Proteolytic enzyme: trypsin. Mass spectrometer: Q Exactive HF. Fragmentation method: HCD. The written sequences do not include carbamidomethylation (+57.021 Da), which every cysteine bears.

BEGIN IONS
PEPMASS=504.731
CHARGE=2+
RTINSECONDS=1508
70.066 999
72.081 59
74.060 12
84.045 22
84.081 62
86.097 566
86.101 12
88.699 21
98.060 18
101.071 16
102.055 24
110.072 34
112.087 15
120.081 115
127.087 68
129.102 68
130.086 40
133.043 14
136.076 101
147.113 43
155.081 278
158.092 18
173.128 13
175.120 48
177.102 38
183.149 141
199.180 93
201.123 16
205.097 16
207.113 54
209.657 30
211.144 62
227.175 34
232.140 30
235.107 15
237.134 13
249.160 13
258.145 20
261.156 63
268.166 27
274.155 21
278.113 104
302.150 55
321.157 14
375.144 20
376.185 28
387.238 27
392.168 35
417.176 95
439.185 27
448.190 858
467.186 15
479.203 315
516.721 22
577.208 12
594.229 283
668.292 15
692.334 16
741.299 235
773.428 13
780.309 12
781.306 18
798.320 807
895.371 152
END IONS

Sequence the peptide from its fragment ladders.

Precursor at m/z 504.731 and 2+, hence neutral mass 1007.447 Da.

Starting from water plus a proton (19.018), the y series reads from the C-terminus:
y1 175.120: +156.102 = R
y2 232.140: +57.020 = G
y3 392.168: +160.028 = C(+57.02)
y4 479.203: +87.035 = S
y5 594.229: +115.026 = D
y6 741.299: +147.070 = F
y7 798.320: +57.021 = G
y8 895.371: +97.051 = P
From the end of the y ladder to the whole peptide (MH+): 113.08 = L/I

b series (read from the N-terminus; start 1.007, a proton):
b2 211.144: +210.137 = a gap (could be L/I + P, in either order)
b3 268.166: +57.022 = G

Peptide: LPGFDSCGR | calculated mass: 1007.449 Da. The masses do not tell L from I, so that choice is not read from the ladders.

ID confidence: secure
Peak annotations: 70.066 (Imm-P), 86.097 (Imm-L/I), 112.087 (Imm-R-NH3), 120.081 (Imm-F), 127.087 (int PG-CO), 133.043 (Imm-C(cam)), 155.081 (int PG), 158.092 (y1-NH3+), 175.120 (y1+), 177.102 (int GF-CO), 183.149 (a2+), 205.097 (int GF), 211.144 (b2+), 232.140 (y2+), 268.166 (b3+), 302.150 (int PGF), 375.144 (y3-NH3+), 392.168 (y3+), 417.176 (int PGFD), 439.185 (y8-H2O++), 448.190 (y8++), 479.203 (y4+), 577.208 (y5-NH3+), 594.229 (y5+), 741.299 (y6+), 780.309 (y7-H2O+), 798.320 (y7+), 895.371 (y8+)